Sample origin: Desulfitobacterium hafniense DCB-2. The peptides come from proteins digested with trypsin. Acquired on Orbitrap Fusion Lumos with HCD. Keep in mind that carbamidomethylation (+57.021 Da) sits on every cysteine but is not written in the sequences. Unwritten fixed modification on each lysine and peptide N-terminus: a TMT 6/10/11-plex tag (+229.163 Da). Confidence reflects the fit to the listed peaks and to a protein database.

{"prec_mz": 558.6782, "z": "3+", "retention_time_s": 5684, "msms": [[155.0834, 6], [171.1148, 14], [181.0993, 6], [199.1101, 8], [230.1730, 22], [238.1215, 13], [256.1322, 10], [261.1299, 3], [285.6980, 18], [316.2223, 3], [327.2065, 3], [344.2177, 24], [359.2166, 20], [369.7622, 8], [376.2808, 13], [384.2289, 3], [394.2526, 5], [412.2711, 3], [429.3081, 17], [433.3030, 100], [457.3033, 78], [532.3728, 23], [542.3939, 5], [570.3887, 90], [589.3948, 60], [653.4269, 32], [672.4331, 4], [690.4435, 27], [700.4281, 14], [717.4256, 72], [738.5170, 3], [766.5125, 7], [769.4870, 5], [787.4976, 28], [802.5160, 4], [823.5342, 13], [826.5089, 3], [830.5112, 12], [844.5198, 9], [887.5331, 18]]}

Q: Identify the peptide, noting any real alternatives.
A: NILM[Oxidation]IGPTGVGK
Conf.: high
Other contenders: none in contention

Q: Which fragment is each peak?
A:
mz,ion
155.08,int GP
171.11,int IG
181.10,int PT-H2O
199.11,int PT
230.17,whole tag
238.12,int GPT-H2O
256.13,int GPT
261.13,int LM[Oxidation]
316.22,a1
344.22,b1
376.28,y1
394.25,y6++
429.31,a2
433.30,y2
457.30,b2
532.37,y3
542.39,a3
570.39,b3
589.39,y4
653.43,b4-CH4SO
672.43,y5-H2O
690.44,y5
717.43,b4
766.51,b5-CH4SO
769.49,y6-H2O
787.50,y6
802.52,a5
823.53,b6-CH4SO
826.51,y7-H2O
830.51,b5
844.52,y7
887.53,b6